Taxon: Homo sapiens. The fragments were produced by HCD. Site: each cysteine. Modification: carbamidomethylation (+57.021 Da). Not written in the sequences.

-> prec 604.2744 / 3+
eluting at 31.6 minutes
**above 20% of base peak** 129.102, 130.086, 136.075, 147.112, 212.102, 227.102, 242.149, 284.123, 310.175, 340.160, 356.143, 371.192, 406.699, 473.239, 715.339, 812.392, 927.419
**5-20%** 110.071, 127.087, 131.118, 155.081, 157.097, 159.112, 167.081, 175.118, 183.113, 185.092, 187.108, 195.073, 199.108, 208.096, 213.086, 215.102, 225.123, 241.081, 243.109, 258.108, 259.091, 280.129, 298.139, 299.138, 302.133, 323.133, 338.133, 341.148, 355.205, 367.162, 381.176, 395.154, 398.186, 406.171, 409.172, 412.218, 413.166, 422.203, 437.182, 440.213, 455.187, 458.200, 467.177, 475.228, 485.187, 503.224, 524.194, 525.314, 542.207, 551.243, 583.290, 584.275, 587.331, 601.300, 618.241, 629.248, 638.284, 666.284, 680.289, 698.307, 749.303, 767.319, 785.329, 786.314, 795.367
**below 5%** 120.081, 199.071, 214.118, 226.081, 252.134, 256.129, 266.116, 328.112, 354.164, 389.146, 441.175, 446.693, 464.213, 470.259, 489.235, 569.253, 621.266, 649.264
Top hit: GVGPEEESVDPNQYYK [0.99]
Formula: C79H115N19O30 | Calculated monoisotopic mass: 1809.8057 Da | Cleavages seen: 12 of 15 | From protein: Lysine--tRNA ligase (KARS1, Q15046) | Residues: 63-78 | Neutral mass: 1809.801 Da
Assignments:
y1: 147.11
y2: 310.18
y3: 473.24
y4: 601.30
y5: 715.34
y6: 812.39
y6^2: 406.70
y7: 927.42
y7^2: 464.21
b2: 157.10
b3: 214.12
b5: 440.21
b6: 569.25
b8: 785.33
y1-17: 130.09
y4-18: 583.29
y4-17: 584.28
y6-17: 795.37
y6-17^2: 398.19
b5-18: 422.20
b6-18: 551.24
b7-18: 680.29
b8-18: 767.32
a2: 129.10
a5: 412.22
internal GP-28: 127.09
internal GP: 155.08
internal SV-28: 159.11
internal DP-28: 185.09
internal SV: 187.11
internal PE-28: 199.11
internal PN: 212.10
internal DP: 213.09
internal VD: 215.10
internal PE: 227.10
internal EE-18: 241.08
internal NQ: 243.11
internal EE: 259.09
internal GPE: 284.12
internal SVD: 302.13
internal PEE-18: 338.13
internal PNQ: 340.16
internal PEE: 356.14
internal NQY: 406.17
internal GPEE: 413.17
internal DPNQ: 455.19
internal PEEE: 485.19
internal PNQY: 503.22
internal PNQYY: 666.28
imm. Y: 136.08